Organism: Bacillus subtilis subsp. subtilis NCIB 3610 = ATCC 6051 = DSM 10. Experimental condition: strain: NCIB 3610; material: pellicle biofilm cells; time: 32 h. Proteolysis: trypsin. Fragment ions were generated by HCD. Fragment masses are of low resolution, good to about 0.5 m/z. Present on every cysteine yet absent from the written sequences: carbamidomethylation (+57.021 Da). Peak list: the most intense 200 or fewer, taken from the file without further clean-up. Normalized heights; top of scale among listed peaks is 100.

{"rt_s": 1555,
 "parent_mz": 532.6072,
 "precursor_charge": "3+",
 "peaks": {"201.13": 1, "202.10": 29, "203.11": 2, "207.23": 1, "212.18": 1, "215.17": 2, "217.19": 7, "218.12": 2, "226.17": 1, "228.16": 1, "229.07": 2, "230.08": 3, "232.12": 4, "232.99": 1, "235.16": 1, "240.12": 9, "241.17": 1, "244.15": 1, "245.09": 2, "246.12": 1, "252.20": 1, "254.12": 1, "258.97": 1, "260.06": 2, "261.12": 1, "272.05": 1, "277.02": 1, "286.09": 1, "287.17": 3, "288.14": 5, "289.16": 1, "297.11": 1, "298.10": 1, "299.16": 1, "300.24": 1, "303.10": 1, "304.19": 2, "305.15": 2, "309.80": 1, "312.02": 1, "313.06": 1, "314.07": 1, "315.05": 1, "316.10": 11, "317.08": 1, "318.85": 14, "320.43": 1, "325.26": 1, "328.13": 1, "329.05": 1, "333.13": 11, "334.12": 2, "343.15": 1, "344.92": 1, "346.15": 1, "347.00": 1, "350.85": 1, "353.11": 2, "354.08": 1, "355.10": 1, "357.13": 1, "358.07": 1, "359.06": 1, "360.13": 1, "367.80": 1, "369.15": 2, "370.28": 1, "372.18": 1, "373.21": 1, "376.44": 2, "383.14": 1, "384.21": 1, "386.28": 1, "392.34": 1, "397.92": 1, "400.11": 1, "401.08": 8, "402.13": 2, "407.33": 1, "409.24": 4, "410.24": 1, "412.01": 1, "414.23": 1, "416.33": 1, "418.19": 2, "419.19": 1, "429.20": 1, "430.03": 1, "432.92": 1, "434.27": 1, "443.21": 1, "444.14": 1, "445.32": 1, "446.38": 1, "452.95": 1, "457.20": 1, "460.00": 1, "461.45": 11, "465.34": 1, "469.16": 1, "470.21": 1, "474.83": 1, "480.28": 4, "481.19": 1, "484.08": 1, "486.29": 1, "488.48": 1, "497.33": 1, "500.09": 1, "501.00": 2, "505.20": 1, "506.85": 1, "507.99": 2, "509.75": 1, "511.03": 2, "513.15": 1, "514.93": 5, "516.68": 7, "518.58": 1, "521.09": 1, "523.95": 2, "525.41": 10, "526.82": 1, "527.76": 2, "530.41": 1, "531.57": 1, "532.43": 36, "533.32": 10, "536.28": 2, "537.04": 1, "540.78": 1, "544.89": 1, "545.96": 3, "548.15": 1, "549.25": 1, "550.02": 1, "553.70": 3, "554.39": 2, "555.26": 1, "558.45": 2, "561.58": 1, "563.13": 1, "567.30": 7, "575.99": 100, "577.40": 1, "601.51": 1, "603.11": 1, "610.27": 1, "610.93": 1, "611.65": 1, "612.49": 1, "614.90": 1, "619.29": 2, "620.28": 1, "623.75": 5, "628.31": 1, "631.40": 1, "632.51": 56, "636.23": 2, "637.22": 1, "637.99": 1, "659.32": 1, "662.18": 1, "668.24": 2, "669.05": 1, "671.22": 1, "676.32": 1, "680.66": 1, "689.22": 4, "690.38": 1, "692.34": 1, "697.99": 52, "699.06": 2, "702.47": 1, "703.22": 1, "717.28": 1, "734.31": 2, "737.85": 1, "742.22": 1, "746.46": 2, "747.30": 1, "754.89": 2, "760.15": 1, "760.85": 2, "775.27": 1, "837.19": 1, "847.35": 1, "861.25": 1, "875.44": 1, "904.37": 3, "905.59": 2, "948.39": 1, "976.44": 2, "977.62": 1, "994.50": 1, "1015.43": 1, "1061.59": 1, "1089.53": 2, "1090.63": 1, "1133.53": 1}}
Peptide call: SNMITQGIDRAPHR
Match confidence: almost certain
Modified residues: none; Chemical formula: C65H110N24O21S; Calculated monoisotopic mass: 1594.7998 Da; Intensity explained: 51%; Bonds covered: 8 of 13; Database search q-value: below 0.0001; Protein: Dihydroxy-acid dehydratase (ilvD, P51785); Position in protein: 6-19; Order not shown by the fragments: S1-N2, G7-D9, P12-R14
Peak assignments:
409.24 y3
480.28 y4
636.23 y5
318.85 y5(2+)
461.45 y8(2+)
525.41 y9(2+)
575.99 y10(2+)
632.51 y11(2+)
697.99 y12(2+)
202.10 b2
333.13 b3
316.10 b3-NH3
418.19 a4
410.24 y3 13C
481.19 y4 13C